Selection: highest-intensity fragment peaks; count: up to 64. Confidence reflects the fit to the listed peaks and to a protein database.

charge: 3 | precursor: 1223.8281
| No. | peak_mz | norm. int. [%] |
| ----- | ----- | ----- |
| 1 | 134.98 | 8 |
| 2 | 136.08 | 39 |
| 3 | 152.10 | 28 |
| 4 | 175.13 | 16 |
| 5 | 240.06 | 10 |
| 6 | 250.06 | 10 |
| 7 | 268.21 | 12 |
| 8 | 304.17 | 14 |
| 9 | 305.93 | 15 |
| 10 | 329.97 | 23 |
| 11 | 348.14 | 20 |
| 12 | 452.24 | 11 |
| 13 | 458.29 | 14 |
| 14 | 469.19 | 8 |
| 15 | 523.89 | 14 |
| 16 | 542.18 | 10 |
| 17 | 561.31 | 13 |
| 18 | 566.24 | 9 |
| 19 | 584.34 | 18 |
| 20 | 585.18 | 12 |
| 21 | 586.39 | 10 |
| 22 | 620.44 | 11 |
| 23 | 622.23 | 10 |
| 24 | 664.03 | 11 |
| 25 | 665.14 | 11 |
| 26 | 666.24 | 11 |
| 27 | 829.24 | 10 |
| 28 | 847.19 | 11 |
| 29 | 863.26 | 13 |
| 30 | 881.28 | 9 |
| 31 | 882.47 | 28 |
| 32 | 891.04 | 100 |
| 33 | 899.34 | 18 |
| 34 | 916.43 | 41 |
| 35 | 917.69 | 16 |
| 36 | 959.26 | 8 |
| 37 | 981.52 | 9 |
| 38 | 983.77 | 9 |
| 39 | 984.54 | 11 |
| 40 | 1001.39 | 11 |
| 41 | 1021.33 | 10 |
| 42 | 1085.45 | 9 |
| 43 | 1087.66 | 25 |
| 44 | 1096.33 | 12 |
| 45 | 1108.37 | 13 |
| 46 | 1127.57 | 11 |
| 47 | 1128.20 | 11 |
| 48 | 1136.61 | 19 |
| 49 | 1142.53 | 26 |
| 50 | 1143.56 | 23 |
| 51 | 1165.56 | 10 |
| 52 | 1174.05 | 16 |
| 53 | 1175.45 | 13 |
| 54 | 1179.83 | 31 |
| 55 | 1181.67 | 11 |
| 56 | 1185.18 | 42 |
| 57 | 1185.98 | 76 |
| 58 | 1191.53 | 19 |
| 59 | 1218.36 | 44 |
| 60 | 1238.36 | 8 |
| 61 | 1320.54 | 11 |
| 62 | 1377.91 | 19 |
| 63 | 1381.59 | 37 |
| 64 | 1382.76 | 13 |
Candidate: no reliable match
Neutral mass: 3668.462 Da

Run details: Taxonomy: Mus musculus. Data acquired on Orbitrap Fusion Lumos. Fragments were measured at unit resolution, so match them within 0.5 m/z.